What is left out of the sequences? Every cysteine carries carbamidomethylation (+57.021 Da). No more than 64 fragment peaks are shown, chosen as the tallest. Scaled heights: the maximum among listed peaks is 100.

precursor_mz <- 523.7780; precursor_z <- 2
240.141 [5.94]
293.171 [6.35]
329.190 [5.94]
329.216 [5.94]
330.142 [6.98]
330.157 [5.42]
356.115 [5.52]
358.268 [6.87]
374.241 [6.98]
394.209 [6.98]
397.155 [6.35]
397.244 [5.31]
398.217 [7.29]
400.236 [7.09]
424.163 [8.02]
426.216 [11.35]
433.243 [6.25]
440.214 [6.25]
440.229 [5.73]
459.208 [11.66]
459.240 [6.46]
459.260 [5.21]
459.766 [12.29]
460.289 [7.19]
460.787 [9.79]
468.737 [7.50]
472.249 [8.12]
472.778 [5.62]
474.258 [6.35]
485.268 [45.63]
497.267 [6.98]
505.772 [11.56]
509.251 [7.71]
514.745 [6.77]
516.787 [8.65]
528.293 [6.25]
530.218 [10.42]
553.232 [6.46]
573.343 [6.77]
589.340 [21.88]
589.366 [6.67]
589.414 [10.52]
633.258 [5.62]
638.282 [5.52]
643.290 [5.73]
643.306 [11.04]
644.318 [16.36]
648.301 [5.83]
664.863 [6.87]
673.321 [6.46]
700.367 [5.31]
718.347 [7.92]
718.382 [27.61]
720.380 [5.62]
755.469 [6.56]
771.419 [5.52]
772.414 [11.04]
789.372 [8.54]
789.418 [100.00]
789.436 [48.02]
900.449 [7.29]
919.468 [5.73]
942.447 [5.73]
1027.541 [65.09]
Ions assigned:
330.142  SQN internal
374.241  y3
440.214  b4-H2O
459.260  y8²⁺
589.340  y5
673.321  b6
700.367  y6-H2O
718.382  y6
789.418  y7
900.449  b8
Rank 1: EKAESQNLK
Probability: 99%
Other possibilities: n/a
Mods: none | Calculated monoisotopic mass: 1045.5404 Da | Error: +1.0 ppm | Matched intensity: 26% | Bond coverage: 6 of 8 | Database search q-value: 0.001 | Measured neutral mass: 1045.541 Da | Order not fixed by the main ion series: S5-Q6, N7-L8

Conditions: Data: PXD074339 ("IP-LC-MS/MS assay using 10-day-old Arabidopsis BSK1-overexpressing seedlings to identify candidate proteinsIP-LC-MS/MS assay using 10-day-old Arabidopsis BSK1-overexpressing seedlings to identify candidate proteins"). The sample derives from Arabidopsis thaliana. Conditions of this sample: material: seedlings; time: 10 days; extract: anti-GFP immunoprecipitation. The digesting enzyme was trypsin. Spectra from timsTOF Pro, fragmentation method CID.